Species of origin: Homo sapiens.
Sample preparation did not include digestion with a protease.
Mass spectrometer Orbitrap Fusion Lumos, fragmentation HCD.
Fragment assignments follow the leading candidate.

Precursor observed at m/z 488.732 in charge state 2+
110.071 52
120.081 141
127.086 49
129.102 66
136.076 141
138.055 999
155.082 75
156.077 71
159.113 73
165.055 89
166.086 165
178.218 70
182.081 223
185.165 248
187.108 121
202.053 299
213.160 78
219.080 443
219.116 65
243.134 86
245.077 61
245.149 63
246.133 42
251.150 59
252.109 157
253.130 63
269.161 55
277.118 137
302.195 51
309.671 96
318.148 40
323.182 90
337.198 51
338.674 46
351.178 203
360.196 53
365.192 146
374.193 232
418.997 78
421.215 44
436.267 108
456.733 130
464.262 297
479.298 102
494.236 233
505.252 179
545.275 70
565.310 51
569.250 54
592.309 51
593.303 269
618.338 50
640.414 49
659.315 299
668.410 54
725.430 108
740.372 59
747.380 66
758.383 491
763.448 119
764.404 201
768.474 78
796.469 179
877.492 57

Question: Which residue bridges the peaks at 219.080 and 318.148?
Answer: Spacing 99.068 -> valine (V), residue mass 99.068.

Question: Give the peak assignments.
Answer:
y1+ +F	166.086
y4+ +HLE	545.275
y6+ +GG	659.315
y7+ +V	758.383
b2+ +AM[Oxidation]	219.080
b3+ +V	318.148
b6+ +GGH	569.250
y2-H2O+	277.118
y7-H2O+	740.372
b2-CH4SO+	155.082
b6-CH4SO+	505.252
b7-CH4SO+	618.338
b8-CH4SO+	747.380
prec-CH4SO++	456.733
int. GGH	252.109
int. VGGH	351.178
int. GGHL	365.192
imm. H	110.071
imm. F	120.081

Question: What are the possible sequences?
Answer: AM[Oxidation]VGGHLEF - 99%

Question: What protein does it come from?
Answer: Basement membrane-specific heparan sulfate proteoglycan core protein (HSPG2, P98160), residues 3983 to 3991.

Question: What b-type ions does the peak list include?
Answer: b2, b3 and b6.